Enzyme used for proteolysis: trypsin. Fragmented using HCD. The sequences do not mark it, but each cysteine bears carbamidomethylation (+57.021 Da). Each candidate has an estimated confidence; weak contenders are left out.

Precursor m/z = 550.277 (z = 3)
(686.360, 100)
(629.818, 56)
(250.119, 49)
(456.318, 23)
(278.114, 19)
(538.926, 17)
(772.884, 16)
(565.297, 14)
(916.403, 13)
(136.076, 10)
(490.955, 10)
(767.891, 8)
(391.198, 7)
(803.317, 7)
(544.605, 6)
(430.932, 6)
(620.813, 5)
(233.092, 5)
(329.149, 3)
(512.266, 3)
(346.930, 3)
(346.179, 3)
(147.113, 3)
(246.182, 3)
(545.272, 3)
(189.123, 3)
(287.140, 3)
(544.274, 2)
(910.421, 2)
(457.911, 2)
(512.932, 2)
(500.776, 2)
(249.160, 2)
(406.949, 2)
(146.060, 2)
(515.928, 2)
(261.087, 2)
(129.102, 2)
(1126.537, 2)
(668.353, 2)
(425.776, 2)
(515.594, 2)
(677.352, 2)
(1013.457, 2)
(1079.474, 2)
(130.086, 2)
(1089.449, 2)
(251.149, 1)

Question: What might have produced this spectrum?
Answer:
1) NYIEERSGEDPLVK: high

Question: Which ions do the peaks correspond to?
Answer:
129.102,y1-18
130.086,y1-17
136.076,imm. Y
147.113,y1
246.182,y2
250.119,a2
261.087,b2-17
278.114,b2
391.198,b3
456.318,y4
457.911,y12^3
500.776,y9^2
512.266,y13^3
544.274,precursor-18^3
544.605,precursor-17^3
565.297,y10^2
620.813,y11-18^2
629.818,y11^2
677.352,y12-18^2
686.360,y12^2
767.891,y13^2